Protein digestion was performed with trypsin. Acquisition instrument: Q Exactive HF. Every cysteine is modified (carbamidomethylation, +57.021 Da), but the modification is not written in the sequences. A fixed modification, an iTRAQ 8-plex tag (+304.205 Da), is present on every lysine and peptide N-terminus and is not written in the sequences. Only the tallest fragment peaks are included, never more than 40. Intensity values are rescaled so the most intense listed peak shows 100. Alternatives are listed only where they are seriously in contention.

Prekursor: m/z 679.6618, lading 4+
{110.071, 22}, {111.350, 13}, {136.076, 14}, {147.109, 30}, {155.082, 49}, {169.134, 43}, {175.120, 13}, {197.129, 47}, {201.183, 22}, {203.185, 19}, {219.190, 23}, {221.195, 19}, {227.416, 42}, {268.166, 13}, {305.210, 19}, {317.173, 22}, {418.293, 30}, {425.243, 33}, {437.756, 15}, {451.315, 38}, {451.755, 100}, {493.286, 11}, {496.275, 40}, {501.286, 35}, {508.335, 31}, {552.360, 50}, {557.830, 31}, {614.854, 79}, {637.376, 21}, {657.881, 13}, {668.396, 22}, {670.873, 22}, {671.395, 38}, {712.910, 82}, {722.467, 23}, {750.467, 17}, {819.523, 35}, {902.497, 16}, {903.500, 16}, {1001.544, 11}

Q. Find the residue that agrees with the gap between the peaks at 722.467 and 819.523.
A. The match is proline (P): gap 97.056, residue mass 97.053.

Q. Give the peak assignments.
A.
immonium H 110.07
immonium Y 136.08
internal-PG 155.08
internal-LPG 268.17
intact tag 305.21
b1 418.29
y1 451.32
b5²⁺ 451.76
b6²⁺ 501.29
y2 552.36
b7²⁺ 557.83
b8²⁺ 614.85
b3 668.40
b9²⁺ 671.40
b10-H2O²⁺ 712.91
y4 722.47
y5 819.52
b5 902.50
b5 iso1 903.50

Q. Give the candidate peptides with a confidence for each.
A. IYSPHVLNLTLIDLPGITK
Assignment confidence: 99%

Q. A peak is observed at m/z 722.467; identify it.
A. The m/z 722.467 peak is y4, meaning the last 4 residues (GITK), charge 1+.

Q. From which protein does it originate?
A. Dynamin-2 (DNM2, A0A452G5J8), residues 124 to 142.

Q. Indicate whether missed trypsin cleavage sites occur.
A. No missed cleavages.